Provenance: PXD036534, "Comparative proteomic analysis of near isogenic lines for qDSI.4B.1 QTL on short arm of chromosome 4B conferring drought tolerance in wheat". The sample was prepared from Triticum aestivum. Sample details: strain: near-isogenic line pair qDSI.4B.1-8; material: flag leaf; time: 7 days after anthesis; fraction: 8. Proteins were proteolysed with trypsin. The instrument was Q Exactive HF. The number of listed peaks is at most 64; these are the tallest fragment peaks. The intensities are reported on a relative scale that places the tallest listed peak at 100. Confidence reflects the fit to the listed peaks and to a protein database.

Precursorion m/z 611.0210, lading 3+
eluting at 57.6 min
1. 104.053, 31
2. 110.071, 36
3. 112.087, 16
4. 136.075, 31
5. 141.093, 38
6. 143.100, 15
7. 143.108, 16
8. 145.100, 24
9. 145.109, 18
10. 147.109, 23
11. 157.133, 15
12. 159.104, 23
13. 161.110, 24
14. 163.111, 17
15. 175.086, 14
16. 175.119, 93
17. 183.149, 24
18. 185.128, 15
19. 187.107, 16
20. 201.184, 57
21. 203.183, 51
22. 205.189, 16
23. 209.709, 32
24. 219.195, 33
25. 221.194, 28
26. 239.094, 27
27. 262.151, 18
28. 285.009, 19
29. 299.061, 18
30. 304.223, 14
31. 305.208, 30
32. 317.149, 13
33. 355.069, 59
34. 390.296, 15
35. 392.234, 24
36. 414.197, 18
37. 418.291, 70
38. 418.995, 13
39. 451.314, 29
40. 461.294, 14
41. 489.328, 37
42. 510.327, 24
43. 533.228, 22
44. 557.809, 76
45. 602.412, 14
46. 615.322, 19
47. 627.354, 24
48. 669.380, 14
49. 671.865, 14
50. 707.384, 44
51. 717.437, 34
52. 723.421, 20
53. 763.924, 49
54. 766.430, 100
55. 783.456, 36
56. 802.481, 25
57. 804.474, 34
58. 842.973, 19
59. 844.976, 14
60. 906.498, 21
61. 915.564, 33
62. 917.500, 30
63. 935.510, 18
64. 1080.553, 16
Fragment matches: {"y(1) +R": 175.12, "y(7)": 783.46, "y(7)++": 392.23, "y(10)++ +SMI": 557.81, "y(11)++ +D": 615.32, "y(12)++ +I": 671.87, "y(13)++ +A": 707.38, "b(1) +[+304.2054]-I": 418.29, "b(2) +A": 489.33, "b(3) +I": 602.41, "b(4) +D": 717.44, "b(5) +S": 804.47, "b(6) +M": 935.51, "y(6)-NH3": 669.38, "y(7)-NH3": 766.43, "b(6)-H2O": 917.50, "a(1)": 390.30, "immonium M": 104.05, "immonium R-NH3": 112.09}
Best candidate: [+304.2054]-IAIDSMIPIGRGQR (confidence 0.99)
Mods: an iTRAQ 8-plex tag on the N-terminus
Elemental formula: C72[13C]7H139N24[15N]O22S
Monoisotopic mass: 1830.0452 Da
Precursor error: -2.2 ppm
Explained intensity: 39%
Cleavages seen: 8 of 13
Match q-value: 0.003
Observed mass: 1830.041 Da